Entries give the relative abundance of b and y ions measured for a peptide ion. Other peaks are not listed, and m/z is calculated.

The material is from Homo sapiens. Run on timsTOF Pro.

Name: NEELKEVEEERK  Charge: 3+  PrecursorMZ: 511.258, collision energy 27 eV
• 244.093  879 = b(2)
• 372.182  826 = b(6)²⁺
• 373.135  586 = b(3)
• 395.209  906 = y(6)²⁺
• 432.257  719 = y(3)
• 523.777  946 = y(8)²⁺
• 561.299  959 = y(4)
• 580.320  999 = y(9)²⁺
• 644.841  879 = y(10)²⁺
• 690.342  972 = y(5)
• 743.357  693 = b(6)
• 789.410  133 = y(6)
• 842.425  573 = b(7)
• 918.453  293 = y(7)
• 1046.548  573 = y(8)

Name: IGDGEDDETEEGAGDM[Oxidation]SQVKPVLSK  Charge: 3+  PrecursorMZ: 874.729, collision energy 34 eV
• 286.140  801 = b(3)
• 472.204  670 = b(5)
• 543.350  318 = y(5)
• 566.823  758 = y(10)²⁺
• 587.231  736 = b(6)
• 671.445  593 = y(6)
• 702.258  450 = b(7)
• 716.877  999 = y(14)²⁺
• 770.513  494 = y(7)
• 781.398  560 = y(15)²⁺
• 831.300  165 = b(8)
• 845.919  637 = y(16)²⁺
• 896.443  768 = y(17)²⁺
• 898.572  560 = y(8)
• 932.348  110 = b(9)
• 960.965  263 = y(18)²⁺
• 985.604  143 = y(9)
• 1018.478  604 = y(19)²⁺
• 1061.391  351 = b(10)
• 1075.992  944 = y(20)²⁺
• 1088.945  680 = b(21)²⁺
• 1132.639  110 = y(10)
• 1138.479  285 = b(22)²⁺
• 1169.024  351 = y(22)²⁺
• 1190.433  593 = b(11)
• 1226.537  823 = y(23)²⁺
• 1255.048  285 = y(24)²⁺

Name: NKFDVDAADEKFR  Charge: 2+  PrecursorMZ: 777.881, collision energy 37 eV
• 390.214  587 = b(3)
• 450.282  837 = y(3)
• 505.241  412 = b(4)
• 579.325  487 = y(4)
• 604.309  387 = b(5)
• 694.352  737 = y(5)
• 719.336  337 = b(6)
• 765.389  362 = y(6)
• 836.426  637 = y(7)
• 951.453  949 = y(8)
• 976.437  137 = b(9)
• 1050.521  999 = y(9)
• 1165.548  562 = y(10)
• 1312.617  262 = y(11)

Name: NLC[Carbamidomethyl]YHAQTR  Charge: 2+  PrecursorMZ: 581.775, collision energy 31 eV
• 228.134  179 = b(2)
• 388.165  510 = b(3)
• 404.225  482 = y(3)
• 475.262  703 = y(4)
• 551.228  413 = b(4)
• 612.321  496 = y(5)
• 688.287  165 = b(5)
• 759.324  317 = b(6)
• 775.385  723 = y(6)
• 935.415  999 = y(7)
• 1048.499  207 = y(8)

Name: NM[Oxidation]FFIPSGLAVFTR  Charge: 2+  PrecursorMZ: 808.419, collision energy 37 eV
• 262.086  999 = b(2)
• 409.154  819 = b(3)
• 423.235  246 = y(3)
• 522.303  151 = y(4)
• 556.222  574 = b(4)
• 593.341  59 = y(5)
• 669.307  184 = b(5)
• 706.425  182 = y(6)
• 763.446  133 = y(7)
• 766.359  202 = b(6)
• 850.478  100 = y(8)
• 947.531  960 = y(9)
• 1060.615  230 = y(10)
• 1207.683  143 = y(11)
• 1354.752  118 = y(12)

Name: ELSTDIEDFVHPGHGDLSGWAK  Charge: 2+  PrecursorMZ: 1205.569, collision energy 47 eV
• 243.134  830 = b(2)
• 546.241  982 = b(5)
• 548.283  711 = y(5)
• 659.325  626 = b(6)
• 661.367  948 = y(6)
• 776.394  779 = y(7)
• 833.415  948 = y(8)
• 1027.496  254 = y(10)
• 1124.548  999 = y(11)
• 1149.531  711 = b(10)
• 1261.607  423 = y(12)
• 1286.590  643 = b(11)

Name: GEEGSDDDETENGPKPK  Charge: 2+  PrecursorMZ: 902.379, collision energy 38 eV
• 244.166  999 = y(2)
• 372.261  984 = y(3)
• 469.313  767 = y(4)
• 526.335  319 = y(5)
• 575.194  840 = b(6)
• 640.378  825 = y(6)
• 690.221  348 = b(7)
• 769.420  680 = y(7)
• 805.248  594 = b(8)
• 870.468  550 = y(8)
• 999.511  970 = y(9)
• 1035.339  970 = b(10)
• 1114.537  507 = y(10)
• 1164.381  898 = b(11)
• 1229.564  159 = y(11)

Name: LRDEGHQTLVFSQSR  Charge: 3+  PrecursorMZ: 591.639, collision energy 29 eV
• 262.151  158 = y(2)
• 354.675  200 = b(6)²⁺
• 385.219  163 = b(3)
• 390.210  161 = y(3)
• 418.704  507 = b(7)²⁺
• 469.228  888 = b(8)²⁺
• 469.259  215 = y(8)²⁺
• 477.242  297 = y(4)
• 514.262  121 = b(4)
• 525.770  225 = b(9)²⁺
• 571.283  270 = b(5)
• 575.304  319 = b(10)²⁺
• 601.817  208 = y(10)²⁺
• 624.310  999 = y(5)
• 630.328  257 = y(11)²⁺
• 648.838  111 = b(11)²⁺
• 694.849  143 = y(12)²⁺
• 708.342  428 = b(6)
• 723.378  791 = y(6)
• 752.363  205 = y(13)²⁺
• 836.401  158 = b(7)
• 836.462  185 = y(7)
• 937.449  119 = b(8)
• 937.510  361 = y(8)
• 1050.533  92 = b(9)
• 1065.569  166 = y(9)
• 1383.702  59 = b(12)

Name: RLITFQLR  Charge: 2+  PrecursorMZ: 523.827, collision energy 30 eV
• 288.203  140 = y(2)
• 383.277  408 = b(3)
• 416.262  467 = y(3)
• 484.324  634 = b(4)
• 563.330  333 = y(4)
• 631.393  516 = b(5)
• 664.378  940 = y(5)
• 759.451  564 = b(6)
• 777.462  999 = y(6)
• 872.535  505 = b(7)
• 890.546  419 = y(7)

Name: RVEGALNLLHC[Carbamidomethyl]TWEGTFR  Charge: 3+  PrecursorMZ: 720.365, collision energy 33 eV
• 257.143  844 = b(5)²⁺
• 480.257  599 = y(4)
• 552.320  454 = b(10)²⁺
• 597.261  999 = y(9)²⁺
• 609.299  445 = y(5)
• 626.362  481 = b(6)
• 632.335  500 = b(11)²⁺
• 710.346  663 = y(11)²⁺
• 740.405  327 = b(7)
• 795.378  91 = y(6)
• 823.909  427 = y(13)²⁺
• 853.489  236 = b(8)
• 887.938  572 = y(15)²⁺
• 896.426  409 = y(7)
• 919.454  608 = b(16)²⁺
• 966.573  309 = b(9)
• 1056.457  454 = y(8)
• 1193.516  100 = y(9)

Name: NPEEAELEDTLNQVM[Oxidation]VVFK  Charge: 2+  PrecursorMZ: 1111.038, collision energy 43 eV
• 294.181  563 = y(2)
• 341.146  315 = b(3)
• 393.250  539 = y(3)
• 470.188  618 = b(4)
• 492.318  291 = y(4)
• 541.225  733 = b(5)
• 639.353  999 = y(5)
• 670.268  497 = b(6)
• 738.422  194 = y(6)
• 783.352  829 = b(7)
• 866.480  394 = y(7)
• 912.395  418 = b(8)
• 980.523  133 = y(8)
• 1027.422  248 = b(9)
• 1093.607  133 = y(9)
• 1128.469  248 = b(10)
• 1194.655  309 = y(10)
• 1241.553  67 = b(11)
• 1309.682  321 = y(11)
• 1355.596  67 = b(12)
• 1438.725  412 = y(12)
• 1551.809  224 = y(13)